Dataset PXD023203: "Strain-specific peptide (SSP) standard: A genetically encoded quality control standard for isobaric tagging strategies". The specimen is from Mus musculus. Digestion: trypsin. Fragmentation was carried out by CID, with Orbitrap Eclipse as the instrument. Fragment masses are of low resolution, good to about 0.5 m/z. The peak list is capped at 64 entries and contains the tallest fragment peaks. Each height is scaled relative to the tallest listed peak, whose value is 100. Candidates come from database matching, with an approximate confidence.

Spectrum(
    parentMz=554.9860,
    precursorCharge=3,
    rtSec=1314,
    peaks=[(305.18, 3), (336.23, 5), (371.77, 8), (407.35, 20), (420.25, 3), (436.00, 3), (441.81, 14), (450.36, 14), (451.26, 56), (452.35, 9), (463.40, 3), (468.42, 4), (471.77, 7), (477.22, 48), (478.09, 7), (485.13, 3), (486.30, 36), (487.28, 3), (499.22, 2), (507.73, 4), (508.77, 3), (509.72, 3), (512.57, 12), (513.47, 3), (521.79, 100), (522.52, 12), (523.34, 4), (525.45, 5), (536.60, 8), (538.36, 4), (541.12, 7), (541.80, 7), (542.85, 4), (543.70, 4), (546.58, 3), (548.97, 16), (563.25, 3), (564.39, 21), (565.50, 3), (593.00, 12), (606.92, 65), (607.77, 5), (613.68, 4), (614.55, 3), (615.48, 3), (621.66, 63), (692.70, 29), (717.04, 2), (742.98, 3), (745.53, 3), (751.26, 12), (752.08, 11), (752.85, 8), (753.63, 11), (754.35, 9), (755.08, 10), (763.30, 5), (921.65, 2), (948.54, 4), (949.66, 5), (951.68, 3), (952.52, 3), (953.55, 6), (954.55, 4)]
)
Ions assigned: [(451.26, "y1 +K(+304.21)"), (564.39, "y2 +L"), (921.65, "y7"), (525.45, "y9++ +GA"), (420.25, "b1 +(+304.21)-N(+0.98)"), (477.22, "b2 +G"), (371.77, "b5++ +HGA"), (407.35, "b6++ +A"), (486.30, "b8++ +SA"), (521.79, "b9++ +A"), (606.92, "b11++ +GL"), (441.81, "b7-H2O++"), (548.97, "prec-H2O+++"), (452.35, "y1 iso1"), (478.09, "b2 iso1"), (565.50, "y2 iso1")]
Candidates, best first:
* (+304.21)-N(+0.98)GHGAASAAGLK(+304.21) 98%
PTMs: a TMTpro tag on the N-terminus, deamidation on N1 and a TMTpro tag on K12
Explained intensity: 55%
Bonds covered: 9 of 11
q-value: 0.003
Neutral mass: 1661.936 Da
Order not shown by the fragments: G4-A5, S7-A8